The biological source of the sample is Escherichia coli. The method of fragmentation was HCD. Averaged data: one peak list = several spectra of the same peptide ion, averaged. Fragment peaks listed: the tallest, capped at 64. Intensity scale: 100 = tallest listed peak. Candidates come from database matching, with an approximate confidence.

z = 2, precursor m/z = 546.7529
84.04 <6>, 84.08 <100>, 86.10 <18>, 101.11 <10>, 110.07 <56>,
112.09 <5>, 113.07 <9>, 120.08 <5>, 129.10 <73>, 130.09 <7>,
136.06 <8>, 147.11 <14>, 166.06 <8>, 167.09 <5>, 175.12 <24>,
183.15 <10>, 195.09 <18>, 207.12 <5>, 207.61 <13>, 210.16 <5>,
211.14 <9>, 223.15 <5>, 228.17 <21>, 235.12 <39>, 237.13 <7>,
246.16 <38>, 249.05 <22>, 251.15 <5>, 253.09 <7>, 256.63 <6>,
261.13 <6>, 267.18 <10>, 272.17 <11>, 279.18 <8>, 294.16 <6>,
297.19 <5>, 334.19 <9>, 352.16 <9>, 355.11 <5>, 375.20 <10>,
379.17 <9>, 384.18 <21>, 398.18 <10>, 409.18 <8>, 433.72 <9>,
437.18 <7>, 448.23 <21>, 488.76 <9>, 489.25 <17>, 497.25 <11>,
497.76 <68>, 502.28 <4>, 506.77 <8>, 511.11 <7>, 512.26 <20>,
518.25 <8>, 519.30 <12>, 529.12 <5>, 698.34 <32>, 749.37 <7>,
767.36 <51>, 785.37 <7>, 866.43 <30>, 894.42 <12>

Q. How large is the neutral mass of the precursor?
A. The calculation (m/z − 1.00728) × 2 returns 1091.491 Da.

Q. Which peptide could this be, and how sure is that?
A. KVS(ph)WHEAR
Assignment confidence: very high, 99%
Other contenders: -

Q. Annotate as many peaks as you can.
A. 84.04 is imm. E-H2O, 84.08 is imm. K-NH3, 101.11 is a1, 110.07 is imm. H, 112.09 is imm. R-NH3, 175.12 is y1, 210.16 is b2-H2O, 211.14 is b2-NH3, 228.17 is b2, 246.16 is y2, 256.63 is y4++, 297.19 is b3-H3PO4, 375.20 is y3, 384.18 is y6-H3PO4++, 433.72 is y7-H3PO4++, 497.76 is p-H3PO4++, 512.26 is y4, 698.34 is y5, 749.37 is b6-H3PO4, 767.36 is y6-H3PO4, 866.43 is y7-H3PO4

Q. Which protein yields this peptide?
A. Threonine--tRNA ligase (thrS, P0A8M3), residues 138 to 145.

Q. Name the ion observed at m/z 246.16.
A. The ion observed at m/z 246.16 is y2. It represents the last 2 residues (AR), charge 1+.

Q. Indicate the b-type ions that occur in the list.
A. b2.

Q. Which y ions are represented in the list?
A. y1, y2, y3, y4 and y5.